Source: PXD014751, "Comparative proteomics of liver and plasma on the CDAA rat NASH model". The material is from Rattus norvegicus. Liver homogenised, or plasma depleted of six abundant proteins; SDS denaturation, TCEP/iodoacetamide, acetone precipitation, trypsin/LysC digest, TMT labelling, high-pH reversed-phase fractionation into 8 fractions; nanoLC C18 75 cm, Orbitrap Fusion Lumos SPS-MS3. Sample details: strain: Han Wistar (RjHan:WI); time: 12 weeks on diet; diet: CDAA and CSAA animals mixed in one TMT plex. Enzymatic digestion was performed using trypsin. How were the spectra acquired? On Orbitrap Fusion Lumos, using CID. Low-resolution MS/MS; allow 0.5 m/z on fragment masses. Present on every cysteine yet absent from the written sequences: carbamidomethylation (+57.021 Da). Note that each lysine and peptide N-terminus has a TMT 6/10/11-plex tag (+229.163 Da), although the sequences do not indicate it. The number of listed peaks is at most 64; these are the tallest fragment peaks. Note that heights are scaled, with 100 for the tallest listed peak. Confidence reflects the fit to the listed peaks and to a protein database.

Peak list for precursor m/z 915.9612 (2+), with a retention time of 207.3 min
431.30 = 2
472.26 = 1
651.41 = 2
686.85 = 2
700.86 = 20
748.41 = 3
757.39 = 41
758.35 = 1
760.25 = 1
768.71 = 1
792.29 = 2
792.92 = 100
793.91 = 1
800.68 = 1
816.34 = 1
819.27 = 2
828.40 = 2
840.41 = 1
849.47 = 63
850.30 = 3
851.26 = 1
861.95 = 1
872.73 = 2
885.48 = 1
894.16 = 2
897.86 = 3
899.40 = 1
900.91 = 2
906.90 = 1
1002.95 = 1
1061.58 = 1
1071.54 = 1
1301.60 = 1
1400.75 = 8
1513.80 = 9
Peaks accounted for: 431.30 y4; 828.40 b5; 1071.54 b7 +DQ; 1301.60 b9 +DD; 1400.75 b10 +V; 700.86 b10^2+; 1513.80 b11 +I
Top hit: LEQVEDQDDVIALD
Match probability: 0.90
Mods: only the fixed ones
Mass error: -1.0 ppm
Explained intensity: 15%
Bonds covered: 5 of 13
Source protein: SUMO-activating enzyme subunit 2 (Uba2, B1WC32)
Residues: 626-639
Protein's organism: Rattus norvegicus